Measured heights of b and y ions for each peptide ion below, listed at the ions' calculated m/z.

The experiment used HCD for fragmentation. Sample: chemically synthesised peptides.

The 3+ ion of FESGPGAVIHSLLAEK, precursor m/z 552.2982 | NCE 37
147.113 / 570 [y1]
276.155 / 341 [y2]
277.118 / 1000 [b2]
347.193 / 519 [y3]
364.150 / 77 [b3]
399.229 / 251 [y7^2]
455.771 / 95 [y8^2]
460.277 / 370 [y4]
505.306 / 84 [y9^2]
540.824 / 112 [y10^2]
569.335 / 230 [y11^2]
573.361 / 242 [y5]
617.861 / 618 [y12^2]
646.372 / 232 [y13^2]
660.393 / 827 [y6]
689.888 / 130 [y14^2]
754.891 / 22 [b15^2]
797.452 / 989 [y7]
910.536 / 747 [y8]
1009.604 / 491 [y9]
1080.641 / 132 [y10]
1137.663 / 247 [y11]
1234.715 / 50 [y12]
1291.737 / 14 [y13]

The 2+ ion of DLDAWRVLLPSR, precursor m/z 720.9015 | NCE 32
175.119 / 194 [y1]
229.118 / 62 [b2]
262.151 / 12 [y2]
344.145 / 93 [b3]
359.204 / 177 [y3]
379.185 / 7 [b6^2]
415.182 / 60 [b4]
420.774 / 17 [y7^2]
428.719 / 4 [b7^2]
472.288 / 91 [y4]
485.261 / 5 [b8^2]
513.814 / 29 [y8^2]
549.333 / 1000 [y9^2]
585.372 / 88 [y5]
601.262 / 17 [b5]
606.846 / 55 [y10^2]
663.388 / 762 [y11^2]
684.440 / 121 [y6]
757.363 / 36 [b6]
856.431 / 23 [b7]
969.515 / 57 [b8]
1082.599 / 160 [b9]
1179.652 / 4 [b10]
1266.684 / 49 [b11]

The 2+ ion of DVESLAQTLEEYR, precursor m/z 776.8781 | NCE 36
175.119 / 218 [y1]
215.103 / 690 [b2]
338.182 / 416 [y2]
344.145 / 225 [b3]
431.177 / 136 [b4]
467.225 / 203 [y3]
544.261 / 18 [b5]
596.267 / 197 [y4]
615.298 / 22 [b6]
709.352 / 205 [y5]
810.399 / 430 [y6]
938.458 / 447 [y7]
1009.495 / 1000 [y8]
1122.579 / 246 [y9]
1209.611 / 371 [y10]
1338.654 / 152 [y11]

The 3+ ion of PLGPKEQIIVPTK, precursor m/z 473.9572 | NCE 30
147.113 / 242 [y1]
211.144 / 193 [b2]
248.160 / 105 [y2]
268.166 / 71 [b3]
311.682 / 28 [b6^2]
345.213 / 1000 [y3]
375.711 / 43 [b7^2]
432.253 / 83 [b8^2]
444.282 / 248 [y4]
488.795 / 94 [b9^2]
493.313 / 30 [b5]
528.327 / 35 [y9^2]
538.329 / 39 [b10^2]
557.366 / 174 [y5]
576.853 / 157 [y10^2]
605.364 / 692 [y11^2]
661.906 / 386 [y12^2]
670.450 / 81 [y6]
750.414 / 154 [b7]
798.508 / 69 [y7]
863.499 / 146 [b8]
927.551 / 90 [y8]
976.583 / 73 [b9]
1075.651 / 31 [b10]

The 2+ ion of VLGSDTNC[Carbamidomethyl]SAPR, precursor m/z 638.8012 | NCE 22
175.119 / 16 [y1]
213.160 / 555 [b2]
270.181 / 112 [b3]
272.172 / 290 [y2]
343.209 / 83 [y3]
357.213 / 57 [b4]
403.185 / 4 [y7^2]
430.241 / 68 [y4]
460.698 / 13 [y8^2]
472.240 / 71 [b5]
504.214 / 21 [y9^2]
532.725 / 408 [y10^2]
573.288 / 23 [b6]
589.267 / 458 [y11^2]
590.271 / 90 [y5]
687.331 / 26 [b7]
704.314 / 99 [y6]
805.362 / 141 [y7]
847.361 / 22 [b8]
920.389 / 167 [y8]
934.393 / 19 [b9]
1005.431 / 79 [b10]
1007.421 / 108 [y9]
1064.443 / 1000 [y10]
1102.483 / 6 [b11]
1177.527 / 29 [y11]

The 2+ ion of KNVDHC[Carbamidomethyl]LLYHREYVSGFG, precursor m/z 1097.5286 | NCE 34
223.108 / 83 [y2]
243.145 / 113 [b2]
342.214 / 181 [b3]
457.241 / 850 [b4]
594.299 / 418 [b5]
718.864 / 110 [b11^2]
754.330 / 242 [b6]
783.386 / 208 [b12^2]
800.882 / 130 [y13^2]
864.917 / 386 [b13^2]
867.414 / 280 [b7]
869.412 / 503 [y14^2]
914.437 / 892 [y8]
914.452 / 892 [b14^2]
926.925 / 100 [y15^2]
976.460 / 156 [y16^2]
980.498 / 309 [b8]
986.478 / 172 [b16^2]
1033.481 / 453 [y17^2]
1051.496 / 857 [y9]
1060.013 / 133 [b17^2]
1143.562 / 240 [b9]
1214.559 / 1000 [y10]
1327.643 / 521 [y11]
1440.727 / 285 [y12]
1600.758 / 102 [y13]

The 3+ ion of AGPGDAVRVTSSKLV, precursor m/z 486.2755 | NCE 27
118.086 / 307 [y1]
129.066 / 196 [b2]
226.119 / 69 [b3]
231.170 / 356 [y2]
367.226 / 114 [y7^2]
445.277 / 56 [y8^2]
494.811 / 60 [y9^2]
530.330 / 207 [y10^2]
587.843 / 206 [y11^2]
616.354 / 1000 [y12^2]
664.880 / 562 [y13^2]
670.370 / 261 [b14^2]
693.391 / 374 [y14^2]

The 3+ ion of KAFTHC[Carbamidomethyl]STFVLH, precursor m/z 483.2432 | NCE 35
156.077 / 1000 [y1]
200.139 / 12 [b2]
258.152 / 3 [y4^2]
269.161 / 253 [y2]
293.161 / 42 [b5^2]
347.208 / 8 [b3]
368.229 / 52 [y3]
373.176 / 24 [b6^2]
416.692 / 13 [b7^2]
432.208 / 7 [y7^2]
448.255 / 20 [b4]
467.216 / 39 [b8^2]
500.737 / 77 [y8^2]
515.298 / 40 [y4]
540.750 / 37 [b9^2]
551.261 / 33 [y9^2]
585.314 / 51 [b5]
590.284 / 9 [b10^2]
616.345 / 31 [y5]
624.795 / 25 [y10^2]
660.314 / 52 [y11^2]
703.377 / 49 [y6]
745.345 / 7 [b6]
832.377 / 3 [b7]
863.408 / 50 [y7]
933.425 / 12 [b8]
1000.467 / 12 [y8]
1080.493 / 23 [b9]
1101.515 / 6 [y9]
1179.562 / 11 [b10]